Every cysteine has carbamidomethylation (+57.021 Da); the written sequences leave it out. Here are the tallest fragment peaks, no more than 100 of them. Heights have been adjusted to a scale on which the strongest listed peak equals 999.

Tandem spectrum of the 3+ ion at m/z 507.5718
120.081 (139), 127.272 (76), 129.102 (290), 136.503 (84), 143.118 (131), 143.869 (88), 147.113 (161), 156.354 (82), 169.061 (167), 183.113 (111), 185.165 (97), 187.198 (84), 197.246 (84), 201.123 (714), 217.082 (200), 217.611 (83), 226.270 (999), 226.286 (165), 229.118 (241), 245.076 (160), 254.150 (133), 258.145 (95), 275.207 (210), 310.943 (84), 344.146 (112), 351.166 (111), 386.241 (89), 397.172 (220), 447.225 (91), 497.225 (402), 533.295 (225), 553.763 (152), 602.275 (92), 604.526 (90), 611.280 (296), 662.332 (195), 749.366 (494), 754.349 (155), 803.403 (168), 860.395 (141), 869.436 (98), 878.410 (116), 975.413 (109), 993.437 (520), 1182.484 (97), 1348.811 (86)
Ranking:
- EGLDLDESEEEKK, probability 99%
Modified residues: none
Calculated monoisotopic mass: 1519.6890 Da
Precursor mass error: +3.0 ppm
Bond coverage: 9 of 12
Source protein: Histidine kinase/HSP90-like ATPase domain-containing protein (CHLRE_09g386750v5, A8J1U1)
Position in protein: 520-532
Protein's organism: Chlamydomonas reinhardtii
Observed mass: 1519.694 Da
Stretches of unproven order: E1-L3
Fragment assignments:
| m/z | ion |
|---|---|
| 129.102 | y1-H2O+ |
| 147.113 | y1+ |
| 169.061 | b2-H2O+ |
| 201.123 | int LD-CO |
| 217.082 | int ES |
| 229.118 | int LD |
| 245.076 | int DE |
| 258.145 | y4-H2O++ |
| 275.207 | y2+ |
| 344.146 | int DLD |
| 386.241 | y3-H2O+ |
| 397.172 | b4-H2O+ |
| 497.225 | y8++ |
| 533.295 | y4+ |
| 553.763 | y9++ |
| 602.275 | y10-H2O++ |
| 611.280 | y10++ |
| 662.332 | y5+ |
| 749.366 | y6+ |
| 860.395 | y7-H2O+ |
| 878.410 | y7+ |
| 975.413 | y8-H2O+ |
| 993.437 | y8+ |

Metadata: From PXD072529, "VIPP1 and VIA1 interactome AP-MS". The study covers Synechocystis sp. PCC 6803 and Chlamydomonas reinhardtii. Sample details: extract: co-immunoprecipitation eluate, in-gel trypsin digest. Proteins were cut into peptides with trypsin. Fragmentation was carried out by HCD.